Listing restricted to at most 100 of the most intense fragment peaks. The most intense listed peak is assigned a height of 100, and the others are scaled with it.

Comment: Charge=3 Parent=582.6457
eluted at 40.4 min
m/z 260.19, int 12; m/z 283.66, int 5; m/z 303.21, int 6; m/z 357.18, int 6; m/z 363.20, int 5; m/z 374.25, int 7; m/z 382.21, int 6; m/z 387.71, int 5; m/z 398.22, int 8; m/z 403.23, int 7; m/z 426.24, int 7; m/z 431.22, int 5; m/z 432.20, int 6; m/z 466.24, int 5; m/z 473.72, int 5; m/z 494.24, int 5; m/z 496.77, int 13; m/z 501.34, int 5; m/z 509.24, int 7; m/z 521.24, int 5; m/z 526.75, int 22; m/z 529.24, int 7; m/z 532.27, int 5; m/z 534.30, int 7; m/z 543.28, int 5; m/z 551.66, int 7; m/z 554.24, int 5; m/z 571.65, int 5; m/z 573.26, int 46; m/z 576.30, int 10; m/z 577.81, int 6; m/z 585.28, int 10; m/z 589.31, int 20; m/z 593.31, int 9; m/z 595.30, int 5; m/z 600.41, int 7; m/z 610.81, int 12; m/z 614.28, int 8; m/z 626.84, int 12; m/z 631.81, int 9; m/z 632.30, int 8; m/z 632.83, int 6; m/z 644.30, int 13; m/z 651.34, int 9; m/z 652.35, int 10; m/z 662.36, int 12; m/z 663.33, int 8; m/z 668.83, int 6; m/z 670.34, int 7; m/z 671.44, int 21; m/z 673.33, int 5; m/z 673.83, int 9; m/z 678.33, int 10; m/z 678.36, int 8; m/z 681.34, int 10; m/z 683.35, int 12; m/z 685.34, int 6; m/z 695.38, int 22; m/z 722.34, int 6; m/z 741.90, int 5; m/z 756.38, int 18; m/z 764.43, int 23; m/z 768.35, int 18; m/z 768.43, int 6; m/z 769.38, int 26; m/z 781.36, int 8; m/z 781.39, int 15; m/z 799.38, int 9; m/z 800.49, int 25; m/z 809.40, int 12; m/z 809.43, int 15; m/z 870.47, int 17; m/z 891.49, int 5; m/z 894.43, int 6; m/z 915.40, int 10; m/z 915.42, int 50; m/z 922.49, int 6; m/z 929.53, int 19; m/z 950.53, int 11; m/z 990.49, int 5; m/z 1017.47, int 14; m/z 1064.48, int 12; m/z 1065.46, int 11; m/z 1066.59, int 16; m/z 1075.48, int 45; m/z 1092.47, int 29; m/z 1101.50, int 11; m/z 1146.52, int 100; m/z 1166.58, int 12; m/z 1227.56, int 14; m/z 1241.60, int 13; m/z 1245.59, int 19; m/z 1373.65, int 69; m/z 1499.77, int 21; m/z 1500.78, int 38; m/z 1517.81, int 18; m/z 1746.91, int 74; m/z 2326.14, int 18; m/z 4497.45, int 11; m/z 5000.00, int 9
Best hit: DLQHVSHEEAVQILK
Assignment confidence: near certain, 99%
Formula: C76H124N22O25
Theoretical neutral mass: 1744.9108 Da
Mass error: +2.6 ppm
Intensity explained: 35%
Bond coverage: 12 of 14
Neutral mass: 1744.915 Da
Order not fixed by the main ion series: D1-L2, L14-K15
What each peak is: 260.19 = y2, 501.34 = y4, 600.41 = y5, 671.44 = y6, 800.49 = y7, 929.53 = y8, 1066.59 = y9, 626.84 = y11++, 695.38 = y12++, 1517.81 = y13, 357.18 = b3, 494.24 = b4, 593.31 = b5, 473.72 = b8++, 1075.48 = b9, 1146.52 = b10, 1245.59 = b11, 1373.65 = b12, 1500.78 = y13-NH3, 799.38 = b7-H2O, 529.24 = b9-H2O++, 678.33 = b12-H2O++, 466.24 = a4

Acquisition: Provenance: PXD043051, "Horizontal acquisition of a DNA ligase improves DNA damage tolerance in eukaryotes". Sample source (organism): Adineta vaga. The proteins underwent trypsin digestion. MS/MS acquired on timsTOF Pro.